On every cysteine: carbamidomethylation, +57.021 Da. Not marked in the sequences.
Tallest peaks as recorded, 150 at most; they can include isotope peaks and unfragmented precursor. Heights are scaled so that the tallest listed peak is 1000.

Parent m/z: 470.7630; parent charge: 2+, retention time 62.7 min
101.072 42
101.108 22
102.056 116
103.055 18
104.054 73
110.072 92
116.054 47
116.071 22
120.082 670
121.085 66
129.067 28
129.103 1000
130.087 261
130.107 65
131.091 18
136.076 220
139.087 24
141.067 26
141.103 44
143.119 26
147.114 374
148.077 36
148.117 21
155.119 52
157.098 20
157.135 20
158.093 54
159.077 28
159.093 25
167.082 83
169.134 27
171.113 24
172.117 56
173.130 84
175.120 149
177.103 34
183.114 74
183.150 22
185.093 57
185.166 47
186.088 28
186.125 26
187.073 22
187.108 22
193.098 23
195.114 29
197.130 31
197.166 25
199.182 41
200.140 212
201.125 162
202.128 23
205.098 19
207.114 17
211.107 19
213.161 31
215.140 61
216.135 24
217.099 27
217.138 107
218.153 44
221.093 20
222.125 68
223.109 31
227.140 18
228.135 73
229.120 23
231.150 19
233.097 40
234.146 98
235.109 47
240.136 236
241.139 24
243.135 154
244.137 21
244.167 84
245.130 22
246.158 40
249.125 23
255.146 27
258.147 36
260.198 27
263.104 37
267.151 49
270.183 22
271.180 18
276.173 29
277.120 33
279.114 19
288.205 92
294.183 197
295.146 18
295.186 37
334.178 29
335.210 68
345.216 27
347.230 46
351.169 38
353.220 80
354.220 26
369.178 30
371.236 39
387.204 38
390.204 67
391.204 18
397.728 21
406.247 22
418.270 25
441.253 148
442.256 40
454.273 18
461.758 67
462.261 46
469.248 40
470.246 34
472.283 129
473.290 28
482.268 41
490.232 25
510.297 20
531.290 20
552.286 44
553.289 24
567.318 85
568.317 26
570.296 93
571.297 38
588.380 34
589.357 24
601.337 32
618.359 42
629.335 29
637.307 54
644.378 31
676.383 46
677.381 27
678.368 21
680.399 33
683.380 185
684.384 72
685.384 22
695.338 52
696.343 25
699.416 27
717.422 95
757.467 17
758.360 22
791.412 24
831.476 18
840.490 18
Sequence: EKLEFFK 98%
Molecular formula: C46H69N9O12
Precursor mass error: +5.2 ppm
Intensity explained: 45%
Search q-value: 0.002
Protein: Ccc1p (CCC1, Q59SS1)
Residues: 160-166
Organism: Candida albicans
Precursor neutral mass: 939.511 Da
Fragment assignments: 129.103 = y1-H2O, 120.082 = F immonium, 147.114 = y1, 130.087 = y1-NH3, 240.136 = b2-H2O, 294.183 = y2, 683.380 = y5, 441.253 = y3, 102.056 = a1, 570.296 = y4, 353.220 = b3-H2O, 684.384 = y5 13C, 390.204 = LEF internal, 461.758 = precursor-H2O^2+, 121.085 = F immonium 13C, 130.107 = y1-H2O 13C, 462.261 = precursor-H2O^2+ 13C, 552.286 = y4-H2O, 482.268 = b4-H2O, 442.256 = y3 13C, 571.297 = y4 13C, 295.186 = y2 13C, 258.147 = b2, 629.335 = b5-H2O, 276.173 = y2-H2O, 354.220 = b3-H2O 13C, 553.289 = y4-H2O 13C, 241.139 = b2-H2O 13C, 101.108 = K immonium, 685.384 = y5 13C2, 397.728 = y6-NH3^2+, 148.117 = y1 13C, 131.091 = y1-NH3 13C, 391.204 = LEF internal 13C

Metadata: Taxon: Candida albicans. Recorded for this sample: material: isolated mitochondria; extract: FASP trypsin digest. Digest: trypsin. Setup: LTQ Orbitrap Elite, HCD.